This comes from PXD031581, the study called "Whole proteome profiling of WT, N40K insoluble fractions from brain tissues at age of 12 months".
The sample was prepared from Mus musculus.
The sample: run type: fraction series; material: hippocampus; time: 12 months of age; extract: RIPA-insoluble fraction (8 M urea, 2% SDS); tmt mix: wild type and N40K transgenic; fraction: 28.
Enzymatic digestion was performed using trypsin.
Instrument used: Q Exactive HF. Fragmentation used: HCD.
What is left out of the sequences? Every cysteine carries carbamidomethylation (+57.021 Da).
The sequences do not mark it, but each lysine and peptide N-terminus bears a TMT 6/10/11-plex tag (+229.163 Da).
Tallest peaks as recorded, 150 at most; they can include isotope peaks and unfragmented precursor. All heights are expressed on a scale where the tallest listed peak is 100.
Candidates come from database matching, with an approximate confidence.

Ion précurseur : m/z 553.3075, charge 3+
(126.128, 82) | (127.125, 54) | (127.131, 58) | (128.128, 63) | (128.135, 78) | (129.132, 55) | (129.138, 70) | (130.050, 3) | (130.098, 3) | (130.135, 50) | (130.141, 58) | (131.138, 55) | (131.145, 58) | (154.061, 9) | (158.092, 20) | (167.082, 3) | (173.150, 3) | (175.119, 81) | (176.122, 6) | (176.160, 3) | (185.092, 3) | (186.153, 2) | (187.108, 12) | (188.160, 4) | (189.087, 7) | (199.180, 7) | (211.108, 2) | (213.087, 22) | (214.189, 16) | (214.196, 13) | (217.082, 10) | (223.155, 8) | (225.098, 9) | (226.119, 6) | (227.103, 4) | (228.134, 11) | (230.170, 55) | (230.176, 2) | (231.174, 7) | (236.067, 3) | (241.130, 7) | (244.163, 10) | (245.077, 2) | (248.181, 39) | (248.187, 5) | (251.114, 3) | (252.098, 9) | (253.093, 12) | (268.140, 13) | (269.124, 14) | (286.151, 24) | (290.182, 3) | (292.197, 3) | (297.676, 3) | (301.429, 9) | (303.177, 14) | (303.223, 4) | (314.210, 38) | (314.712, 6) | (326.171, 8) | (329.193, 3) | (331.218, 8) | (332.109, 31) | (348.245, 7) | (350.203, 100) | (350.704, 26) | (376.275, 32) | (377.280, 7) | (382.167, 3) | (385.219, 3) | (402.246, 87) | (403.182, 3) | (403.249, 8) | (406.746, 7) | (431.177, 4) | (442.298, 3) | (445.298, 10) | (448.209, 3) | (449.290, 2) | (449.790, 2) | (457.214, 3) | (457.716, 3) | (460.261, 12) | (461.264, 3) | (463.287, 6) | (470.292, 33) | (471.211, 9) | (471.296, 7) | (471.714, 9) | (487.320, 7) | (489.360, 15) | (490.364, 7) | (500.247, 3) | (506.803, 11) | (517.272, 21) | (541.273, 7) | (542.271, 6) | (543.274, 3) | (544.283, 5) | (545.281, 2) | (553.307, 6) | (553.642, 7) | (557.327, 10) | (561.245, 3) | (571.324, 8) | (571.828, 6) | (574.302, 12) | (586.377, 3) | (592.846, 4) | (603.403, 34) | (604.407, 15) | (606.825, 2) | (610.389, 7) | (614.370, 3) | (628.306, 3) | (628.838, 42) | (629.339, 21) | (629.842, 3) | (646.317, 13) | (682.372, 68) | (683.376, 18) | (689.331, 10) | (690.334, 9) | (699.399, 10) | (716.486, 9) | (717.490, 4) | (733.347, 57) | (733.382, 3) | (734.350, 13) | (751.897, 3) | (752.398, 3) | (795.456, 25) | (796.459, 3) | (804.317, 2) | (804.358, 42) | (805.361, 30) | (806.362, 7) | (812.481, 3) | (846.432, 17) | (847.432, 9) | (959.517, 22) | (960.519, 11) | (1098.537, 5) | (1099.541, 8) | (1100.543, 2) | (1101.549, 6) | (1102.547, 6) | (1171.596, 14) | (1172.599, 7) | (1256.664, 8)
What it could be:
  TRPDLISEDVQR: 99%
Modifications: only the fixed ones
Monoisotopic mass: 1656.8998 Da
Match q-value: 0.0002
From protein: Rho guanine nucleotide exchange factor 1 (Arhgef1, Q61210)
Position in protein: 123-134
Observed mass: 1656.901 Da
Residues the ladder does not order: P3-D4
Assignments:
* 350.203 = b4++
* 402.246 = y3
* 126.128 = reporter ion
* 175.119 = y1
* 128.135 = reporter ion
* 129.138 = reporter ion
* 682.372 = b4-NH3
* 128.128 = reporter ion
* 131.145 = reporter ion
* 127.131 = reporter ion
* 130.141 = reporter ion
* 733.347 = y6
* 230.170 = tag ion
* 131.138 = reporter ion
* 129.132 = reporter ion
* 127.125 = reporter ion
* 130.135 = reporter ion
* 628.838 = b9++
* 470.292 = b2-NH3
* 332.109 = internal SED
* 350.704 = b4++ iso1
* 795.456 = b5-NH3
* 286.151 = y2-NH3
* 959.517 = y8
* 213.087 = internal PD
* 629.339 = b9++ iso1
* 517.272 = y4
* 158.092 = y1-NH3
* 683.376 = b4-NH3 iso1
* 846.432 = y7
* 303.177 = y2
* 1171.596 = y10
* 646.317 = y5
* 734.350 = y6 iso1
* 960.519 = y8 iso1
* 228.134 = internal VQ
* 506.803 = b7++
* 244.163 = b2++
* 217.082 = internal SE
* 699.399 = b4
* 847.432 = y7 iso1
* 1256.664 = b9
* 326.171 = internal PDL
* 331.218 = b1
* 403.249 = y3 iso1
* 571.324 = b8++
* 189.087 = internal SE-CO
* 406.746 = b5++
* 471.296 = b2-NH3 iso1
* 487.320 = b2
* 1172.599 = y10 iso1
* 231.174 = tag ion iso1
* 553.642 = p+++ iso1
* 553.307 = p+++
* 463.287 = b6++
* 176.122 = y1 iso1
* 571.828 = b8++ iso1
* 303.223 = a1
* 431.177 = internal SEDV
* 629.842 = b9++ iso2
* 500.247 = y4-NH3
* 796.459 = b5-NH3 iso1
* 185.092 = internal PD-CO
* 812.481 = b5
* 628.306 = y5-H2O
* 385.219 = y3-NH3
* 245.077 = internal ED